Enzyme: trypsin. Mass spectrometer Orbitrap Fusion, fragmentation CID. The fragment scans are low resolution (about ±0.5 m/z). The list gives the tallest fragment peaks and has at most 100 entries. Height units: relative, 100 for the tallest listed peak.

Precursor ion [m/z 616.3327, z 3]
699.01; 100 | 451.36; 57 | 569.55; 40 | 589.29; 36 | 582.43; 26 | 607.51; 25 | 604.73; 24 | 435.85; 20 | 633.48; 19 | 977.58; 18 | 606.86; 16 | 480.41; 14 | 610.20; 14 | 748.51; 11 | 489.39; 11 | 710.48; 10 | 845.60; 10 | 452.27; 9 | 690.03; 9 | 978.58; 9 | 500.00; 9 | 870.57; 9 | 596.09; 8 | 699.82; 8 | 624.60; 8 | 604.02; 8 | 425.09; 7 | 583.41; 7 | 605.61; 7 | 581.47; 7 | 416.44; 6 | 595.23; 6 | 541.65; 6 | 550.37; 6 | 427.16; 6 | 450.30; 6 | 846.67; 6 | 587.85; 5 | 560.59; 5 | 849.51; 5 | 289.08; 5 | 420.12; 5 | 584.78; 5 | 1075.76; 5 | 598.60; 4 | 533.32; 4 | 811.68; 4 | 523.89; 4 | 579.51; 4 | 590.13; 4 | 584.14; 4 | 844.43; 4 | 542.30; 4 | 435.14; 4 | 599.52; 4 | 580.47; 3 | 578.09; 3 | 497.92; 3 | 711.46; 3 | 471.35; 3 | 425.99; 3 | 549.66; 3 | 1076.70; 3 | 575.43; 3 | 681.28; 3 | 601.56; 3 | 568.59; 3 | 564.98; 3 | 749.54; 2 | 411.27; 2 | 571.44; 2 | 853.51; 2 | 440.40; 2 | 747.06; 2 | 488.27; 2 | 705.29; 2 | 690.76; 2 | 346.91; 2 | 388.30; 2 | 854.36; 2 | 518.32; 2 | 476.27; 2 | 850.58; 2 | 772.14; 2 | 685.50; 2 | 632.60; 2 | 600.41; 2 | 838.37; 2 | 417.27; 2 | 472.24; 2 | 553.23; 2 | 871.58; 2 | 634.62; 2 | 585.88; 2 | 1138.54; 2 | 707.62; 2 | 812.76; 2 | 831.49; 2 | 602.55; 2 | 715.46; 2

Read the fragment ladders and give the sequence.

The uncharged mass of the precursor at m/z 616.3327 (3+) is 1845.976 Da.

Reading the y ions from the C-terminus, with water plus a proton (19.018) as the start:
y1 451.36: +432.34 = K(+304.21)
y2 582.43: +131.07 = M
y3 710.48: +128.05 = Q
y4 870.57: +160.09 = C(+57.02)
Last y ion to MH+: 976.41 = an unread stretch

b ladder, starting at 1.007 for a proton, read from the N-terminus:
b2 533.32: +532.31 = a gap that could be D + L/I, or E + V, or M + P, or N + N, after taking off the terminal +304.21
b4 748.51: +215.19 = a gap that could be N + T, or Q + S
b5 849.51: +101.00 = T
b6 977.58: +128.07 = Q

These singly charged ions give only part of the sequence: (532.31 Da)(215.19 Da)TQC(+57.02)QMK(+304.21).

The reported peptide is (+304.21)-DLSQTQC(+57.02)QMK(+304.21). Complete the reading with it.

532.31: (+304.21)-DL, 532.318 by calculation
215.19: SQ, 215.091 by calculation
Its calculated mass is 1845.957 Da, and the precursor gives 1845.976.

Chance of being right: 99%
Peak identities:
451.36  y1
582.43  y2
710.48  y3
870.57  y4
435.85  y4++
500.00  y5++
550.37  y6++
533.32  b2
748.51  b4
849.51  b5
977.58  b6
489.39  b6++
569.55  b7++
633.48  b8++
699.01  b9++
853.51  y4-NH3
480.41  b6-H2O++
690.03  b9-H2O++
452.27  y1 isotope
583.41  y2 isotope
711.46  y3 isotope
749.54  b4 isotope
850.58  b5 isotope
871.58  y4 isotope
978.58  b6 isotope